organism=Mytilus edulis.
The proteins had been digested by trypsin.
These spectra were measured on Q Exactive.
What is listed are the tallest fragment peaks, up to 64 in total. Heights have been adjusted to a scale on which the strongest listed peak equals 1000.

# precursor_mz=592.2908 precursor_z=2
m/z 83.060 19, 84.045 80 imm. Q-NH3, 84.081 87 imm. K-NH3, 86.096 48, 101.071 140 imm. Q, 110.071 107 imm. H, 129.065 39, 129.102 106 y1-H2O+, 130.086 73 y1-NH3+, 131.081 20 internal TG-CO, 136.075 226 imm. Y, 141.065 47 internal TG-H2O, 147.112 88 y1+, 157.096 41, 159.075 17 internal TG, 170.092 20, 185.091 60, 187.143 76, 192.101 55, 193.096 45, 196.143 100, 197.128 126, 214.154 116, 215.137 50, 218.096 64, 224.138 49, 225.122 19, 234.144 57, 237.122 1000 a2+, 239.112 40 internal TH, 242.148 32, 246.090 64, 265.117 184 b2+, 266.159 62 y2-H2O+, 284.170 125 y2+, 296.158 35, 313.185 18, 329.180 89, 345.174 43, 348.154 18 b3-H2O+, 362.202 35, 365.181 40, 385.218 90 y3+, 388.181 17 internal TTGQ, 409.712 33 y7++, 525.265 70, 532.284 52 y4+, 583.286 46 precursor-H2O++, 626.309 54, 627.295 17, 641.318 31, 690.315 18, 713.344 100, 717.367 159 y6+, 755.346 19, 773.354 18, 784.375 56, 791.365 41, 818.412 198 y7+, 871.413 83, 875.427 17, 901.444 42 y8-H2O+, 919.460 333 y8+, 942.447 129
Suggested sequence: TYTTGQFTHK [99%]
Modifications: none
Molecular formula: C53H78N14O17
Precursor error: +0.1 ppm
Share of listed intensity explained: 63%
Backbone bonds with an ion: 7 of 9
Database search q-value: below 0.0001
From protein: Phosphatidylinositol transfer protein N-terminal domain-containing protein (MEDL_17288, A0A8S3R4W8)
Taxon: Mytilus edulis
Neutral mass: 1182.567 Da